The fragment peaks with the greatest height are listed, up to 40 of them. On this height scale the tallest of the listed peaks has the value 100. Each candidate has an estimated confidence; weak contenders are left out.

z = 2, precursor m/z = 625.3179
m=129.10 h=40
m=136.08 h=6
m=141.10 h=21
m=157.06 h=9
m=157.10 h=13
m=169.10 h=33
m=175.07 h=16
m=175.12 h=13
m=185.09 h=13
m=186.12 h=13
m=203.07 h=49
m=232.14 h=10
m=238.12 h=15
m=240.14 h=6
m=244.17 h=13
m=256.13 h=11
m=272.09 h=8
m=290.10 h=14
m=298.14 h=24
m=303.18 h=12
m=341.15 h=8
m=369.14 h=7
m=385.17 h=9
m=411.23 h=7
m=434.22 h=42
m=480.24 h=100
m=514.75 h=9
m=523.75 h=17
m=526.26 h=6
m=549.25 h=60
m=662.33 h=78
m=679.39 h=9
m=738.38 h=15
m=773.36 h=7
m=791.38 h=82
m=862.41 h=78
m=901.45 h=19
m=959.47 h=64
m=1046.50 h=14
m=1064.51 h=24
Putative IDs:
1) GKYYTADYLR | high, 85%
2) another sequence or form | very low, 15%
PTMs: none
Chemical formula: C58H84N14O17
Calculated mass: 1248.6139 Da
Precursor mass error: +5.9 ppm
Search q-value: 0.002
Precursor neutral mass: 1248.621 Da
Fragment assignments:
- y1, 175.12
- y6, 738.38
- y7, 901.45
- y8, 1064.51
- b2, 186.12
- y8-H2O, 1046.50
- y8-H2O^2+, 523.75
- b2-NH3, 169.10
- imm. Y, 136.08

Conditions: Conditions of this sample: material: cells; genotype: wild type; treatment: electron donor: methanol; dose: 20 mM; medium: sulfate basal medium with cobalt and vitamin B12; time: mid-exponential phase. Protein digestion was performed with trypsin. Mass spectrometer: Orbitrap Exploris 480. Fragmentation method: HCD.